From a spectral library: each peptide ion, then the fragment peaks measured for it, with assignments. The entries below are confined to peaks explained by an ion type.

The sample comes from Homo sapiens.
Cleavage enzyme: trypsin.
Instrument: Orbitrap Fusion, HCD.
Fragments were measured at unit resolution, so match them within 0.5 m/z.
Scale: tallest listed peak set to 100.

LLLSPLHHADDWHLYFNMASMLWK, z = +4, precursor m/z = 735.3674
129.0 16 y1-H2O
136.1 20 Y immonium
147.1 20 y1
159.1 26 W immonium
199.2 100 a2
227.2 50 b2
316.3 8 y2-NH3
333.2 19 y2
388.2 7 b7++
550.3 7 b14+++
555.4 7 y9-H2O++
577.4 8 y4
664.4 9 y5
768.3 11 y18+++ or b13++
838.4 29 y20+++
867.3 33 y21+++
942.9 15 y23+++
980.5 14 y8
1014.7 13 y16++
1037.3 10 b17++
1083.1 26 y17++
1127.5 13 y9
1151.8 10 y18++
1290.6 22 y10
1291.5 22 y10 iso1
1403.7 12 y11
1404.7 10 y11 iso1
Posterior probability: 0.99

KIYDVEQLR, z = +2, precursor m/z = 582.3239
136.1 26 Y immonium
175.1 31 y1
242.2 18 b2
416.4 6 y3
452.8 6 y7-H2O++
545.3 10 y4
572.9 42 precursor-H2O++
644.3 18 y5
759.4 22 y6
760.4 10 y6 iso1
876.5 20 b7
877.5 8 b7 iso1
922.5 100 y7
923.5 51 y7 iso1
1035.5 28 y8
1036.6 22 y8 iso1
Posterior probability: 0.99

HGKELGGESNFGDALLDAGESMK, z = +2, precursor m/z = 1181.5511
129.1 18 y1-H2O
195.1 12 b2
323.2 20 b3
365.1 28 y3
434.3 24 b4-H2O
452.3 12 b4
551.3 43 y5
552.2 13 y5 iso1
565.3 20 b5
622.3 100 y6 or b6
737.4 44 y7
738.3 20 y7 iso1
850.5 32 y8
1009.4 16 b10
1034.5 53 y10
1084.7 15 y21++
1113.2 30 y22++
1172.7 37 precursor-H2O++
1206.6 11 y12
1328.6 13 b13
1554.7 16 y15
1740.8 22 y17 or b17
Posterior probability: 0.99